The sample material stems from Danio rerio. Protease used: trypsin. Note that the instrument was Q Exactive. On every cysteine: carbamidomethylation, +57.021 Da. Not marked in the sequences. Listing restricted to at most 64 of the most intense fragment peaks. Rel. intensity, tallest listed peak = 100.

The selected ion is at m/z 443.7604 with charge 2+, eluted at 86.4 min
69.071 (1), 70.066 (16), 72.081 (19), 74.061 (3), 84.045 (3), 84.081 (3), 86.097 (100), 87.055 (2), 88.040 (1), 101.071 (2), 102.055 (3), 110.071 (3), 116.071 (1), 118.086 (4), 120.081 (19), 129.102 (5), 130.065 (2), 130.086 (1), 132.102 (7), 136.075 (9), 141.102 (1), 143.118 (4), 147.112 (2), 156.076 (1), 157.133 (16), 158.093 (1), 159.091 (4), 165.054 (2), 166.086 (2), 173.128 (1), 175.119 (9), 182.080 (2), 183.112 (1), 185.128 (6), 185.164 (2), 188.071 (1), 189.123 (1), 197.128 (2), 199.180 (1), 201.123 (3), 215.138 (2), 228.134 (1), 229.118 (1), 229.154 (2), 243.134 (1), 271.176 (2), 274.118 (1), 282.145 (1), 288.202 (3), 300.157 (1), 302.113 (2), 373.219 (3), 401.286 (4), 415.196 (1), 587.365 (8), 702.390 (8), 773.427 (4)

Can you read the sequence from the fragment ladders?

The precursor ion (m/z 443.7604, charge 2+) has a neutral mass of 885.506 Da.

y ladder, read from the C-terminal end, beginning with water plus a proton (19.018):
y1 175.119: +156.101 = R
y2 288.202: +113.083 = L/I
y3 401.286: +113.084 = L/I
y4 587.365: +186.079 = W
y5 702.390: +115.025 = D
y6 773.427: +71.037 = A
Delta (MH+ - last y): 113.09 = L/I

b ladder, read from the N-terminal end, beginning with a proton (1.007):
b2 185.128: +184.121 = a gap (could be A + L/I, in either order)
b3 300.157: +115.029 = D

Calculated mass 885.507 Da; matched peptide LADWLIR. The ladders do not distinguish L from I.

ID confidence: 99%
Identified fragments: y1 at 175.119, y2 at 288.202, y3 at 401.286, y4 at 587.365, y5 at 702.390, y6 at 773.427, b2 at 185.128, b3 at 300.157, y1-NH3 at 158.093, y2-NH3 at 271.176, b3-H2O at 282.145, a2 at 157.133, int DW-CO at 274.118, int DW at 302.113, int DWL at 415.196, imm. L/I at 86.097, imm. D at 88.040, imm. W at 159.091